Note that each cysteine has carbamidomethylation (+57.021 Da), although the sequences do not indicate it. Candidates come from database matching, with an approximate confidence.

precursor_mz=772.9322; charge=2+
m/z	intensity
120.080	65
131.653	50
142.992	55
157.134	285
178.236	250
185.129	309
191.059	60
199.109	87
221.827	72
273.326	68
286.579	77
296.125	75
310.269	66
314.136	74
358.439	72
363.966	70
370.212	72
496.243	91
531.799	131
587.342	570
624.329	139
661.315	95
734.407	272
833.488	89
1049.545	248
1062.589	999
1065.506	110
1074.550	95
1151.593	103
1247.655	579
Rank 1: ALLPTDTVFPETLK
Probability: 0.90
Could also be: nothing close
Chemical formula: C72H117N15O22
Matched intensity: 54%
Cleavages seen: 6 of 13
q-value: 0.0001
Protein: Protein suppressor of white apricot-like (LOC113503148, A0A7E5WJ66)
Protein's organism: Trichoplusia ni
Precursor neutral mass: 1543.850 Da
Residues whose order the peaks leave open: A1-L2, P4-T5, D6-T7, P10-K14
Peak identities: 587.34 -> y5 | 734.41 -> y6 | 833.49 -> y7 | 1049.55 -> y9 | 1247.66 -> y11 | 624.33 -> y11^2 | 185.13 -> b2 | 157.13 -> a2 | 199.11 -> int PT | 296.13 -> int PTD-H2O | 314.14 -> int PTD | 661.32 -> int PTDTVF | 120.08 -> Imm-F

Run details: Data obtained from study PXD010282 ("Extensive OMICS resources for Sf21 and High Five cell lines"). Species listed for the study: Spodoptera frugiperda and Trichoplusia ni. The sample: strain: High Five; material: cells; extract: tryptic peptides, high pH reversed-phase prefractionated; method: MaxQuant Andromeda peak list, HCD FTMS. Digestion enzyme: trypsin. The peak lists were processed by MaxQuant, which moves fragments of known charge to their 1+ m/z.